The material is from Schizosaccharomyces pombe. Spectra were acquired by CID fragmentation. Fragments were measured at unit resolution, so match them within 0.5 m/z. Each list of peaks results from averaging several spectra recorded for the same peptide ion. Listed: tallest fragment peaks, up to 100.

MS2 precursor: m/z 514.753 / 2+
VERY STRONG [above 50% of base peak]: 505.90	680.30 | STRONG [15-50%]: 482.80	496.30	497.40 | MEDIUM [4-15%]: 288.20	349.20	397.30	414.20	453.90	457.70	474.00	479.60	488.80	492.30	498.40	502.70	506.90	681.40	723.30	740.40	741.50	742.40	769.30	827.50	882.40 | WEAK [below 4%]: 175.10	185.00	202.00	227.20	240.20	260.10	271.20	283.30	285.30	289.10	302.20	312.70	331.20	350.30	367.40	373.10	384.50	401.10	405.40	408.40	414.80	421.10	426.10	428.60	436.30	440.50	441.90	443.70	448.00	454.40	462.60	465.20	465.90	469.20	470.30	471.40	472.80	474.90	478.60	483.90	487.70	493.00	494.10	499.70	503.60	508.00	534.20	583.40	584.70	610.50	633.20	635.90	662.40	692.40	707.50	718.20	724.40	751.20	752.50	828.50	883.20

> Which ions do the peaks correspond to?
260.10 [y2 +IK]; 397.30 [y3 +H]; 680.30 [y5 +PW]; 827.50 [y6 +M(ox)]; 414.20 [y6²⁺]; 457.70 [y7²⁺ +S]; 349.20 [b3 +NSM(ox)]; 769.30 [b6 +PWH]; 882.40 [b7 +I]; 662.40 [y5-H2O]; 331.20 [b3-H2O]; 505.90 [prec-H2O²⁺]; 350.30 [b3 13C]; 681.40 [y5 13C]; 828.50 [y6 13C]

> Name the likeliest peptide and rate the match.
- NSM(ox)PWHIK [firm, 99%]

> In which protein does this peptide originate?
Dihydrofolate reductase (dfr1, P36591), residues 251 to 258.

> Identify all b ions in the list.
b3, b6 and b7.

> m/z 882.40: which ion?
m/z 882.40 is assigned as b7, that is, the first 7 residues (NSMPWHI), charge 1+.